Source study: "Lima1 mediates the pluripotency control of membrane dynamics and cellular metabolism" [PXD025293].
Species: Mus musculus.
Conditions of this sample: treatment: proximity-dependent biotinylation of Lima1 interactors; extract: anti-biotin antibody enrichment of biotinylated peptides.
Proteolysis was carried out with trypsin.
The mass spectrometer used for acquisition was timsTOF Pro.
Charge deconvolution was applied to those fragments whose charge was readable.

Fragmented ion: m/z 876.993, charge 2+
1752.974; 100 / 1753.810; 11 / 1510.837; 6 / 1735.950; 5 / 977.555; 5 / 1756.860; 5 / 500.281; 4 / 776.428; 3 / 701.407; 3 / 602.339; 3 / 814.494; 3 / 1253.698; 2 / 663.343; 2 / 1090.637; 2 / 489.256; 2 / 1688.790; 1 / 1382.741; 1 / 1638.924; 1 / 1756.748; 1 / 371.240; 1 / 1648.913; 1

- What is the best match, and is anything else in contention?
  1. NKKEYIYLVIQWR [99%]

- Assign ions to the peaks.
  * 371.240 = b3
* 489.256 = y3
* 500.281 = b4
* 602.339 = y4
* 663.343 = b5
* 701.407 = y5
* 776.428 = b6
* 814.494 = y6
* 977.555 = y7
* 1090.637 = y8
* 1253.698 = y9
* 1382.741 = y10
* 1510.837 = y11
* 1638.924 = y12
* 1752.974 = p